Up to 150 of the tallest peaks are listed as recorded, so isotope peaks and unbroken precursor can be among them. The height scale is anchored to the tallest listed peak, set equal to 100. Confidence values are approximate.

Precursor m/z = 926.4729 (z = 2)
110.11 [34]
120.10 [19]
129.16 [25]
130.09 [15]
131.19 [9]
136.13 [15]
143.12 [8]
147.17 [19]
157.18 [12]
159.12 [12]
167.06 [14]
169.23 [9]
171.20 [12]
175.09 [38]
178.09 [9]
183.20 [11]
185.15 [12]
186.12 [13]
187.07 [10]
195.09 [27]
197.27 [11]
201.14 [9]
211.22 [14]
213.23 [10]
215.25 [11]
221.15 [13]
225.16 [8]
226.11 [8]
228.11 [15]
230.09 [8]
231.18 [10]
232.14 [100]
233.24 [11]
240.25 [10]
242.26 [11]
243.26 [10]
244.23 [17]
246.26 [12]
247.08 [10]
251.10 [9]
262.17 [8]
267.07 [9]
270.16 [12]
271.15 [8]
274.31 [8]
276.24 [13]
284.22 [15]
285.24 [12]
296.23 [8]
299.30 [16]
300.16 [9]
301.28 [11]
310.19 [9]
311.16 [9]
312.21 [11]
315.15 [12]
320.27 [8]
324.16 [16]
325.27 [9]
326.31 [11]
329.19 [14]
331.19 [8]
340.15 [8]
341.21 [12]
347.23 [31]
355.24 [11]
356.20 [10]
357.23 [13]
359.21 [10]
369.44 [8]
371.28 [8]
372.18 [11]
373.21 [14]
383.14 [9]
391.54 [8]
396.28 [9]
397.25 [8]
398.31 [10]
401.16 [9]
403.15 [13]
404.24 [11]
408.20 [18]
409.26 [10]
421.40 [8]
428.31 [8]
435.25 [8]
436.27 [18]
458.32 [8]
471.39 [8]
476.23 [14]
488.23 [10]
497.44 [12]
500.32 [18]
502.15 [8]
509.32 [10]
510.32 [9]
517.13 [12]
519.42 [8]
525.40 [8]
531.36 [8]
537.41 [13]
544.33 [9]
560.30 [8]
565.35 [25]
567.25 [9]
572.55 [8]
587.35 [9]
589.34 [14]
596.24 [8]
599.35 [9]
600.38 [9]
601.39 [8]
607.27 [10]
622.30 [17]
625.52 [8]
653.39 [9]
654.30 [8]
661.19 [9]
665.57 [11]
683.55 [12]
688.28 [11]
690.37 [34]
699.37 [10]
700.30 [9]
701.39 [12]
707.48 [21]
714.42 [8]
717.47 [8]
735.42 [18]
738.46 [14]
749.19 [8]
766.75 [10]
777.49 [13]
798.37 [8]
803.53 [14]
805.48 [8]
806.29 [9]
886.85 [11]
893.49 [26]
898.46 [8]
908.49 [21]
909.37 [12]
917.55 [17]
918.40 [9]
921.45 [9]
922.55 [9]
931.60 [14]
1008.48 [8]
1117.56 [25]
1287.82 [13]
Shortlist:
1. LQGHEGLWQITIEN[Deamidated]GR | 0.50
2. LQGHEGLWQLTIEN[Deamidated]GR | 0.50
I/L variants: identical fragment masses.
Measured neutral mass: 1850.931 Da
Fragment assignments, assuming the first: 110.11 = imm(H), 157.18 = y1-H2O+, 159.12 = imm(W), 175.09 = y1+, 225.16 = b2-NH3+, 232.14 = y2+, 242.26 = b2+, 299.30 = b3+, 329.19 = y3-H2O+, 347.23 = y3+, 436.27 = b4+, 476.23 = y4+, 525.40 = b9++, 565.35 = b5+, 589.34 = y5+, 622.30 = b6+, 690.37 = y6+, 717.47 = b7-H2O+, 735.42 = b7+, 803.53 = y7+, 917.55 = precursor-H2O++, 921.45 = b8+, 931.60 = y8+, 1117.56 = y9+

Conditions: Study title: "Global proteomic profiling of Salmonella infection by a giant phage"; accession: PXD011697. Conditions of this sample: organism: Salmonella enterica serovar Typhimurium; material: cells; medium: M9CA medium with glucose. The digestion used trypsin. The instrument in this experiment was Orbitrap Fusion Lumos. Low-resolution MS/MS; allow 0.5 m/z on fragment masses.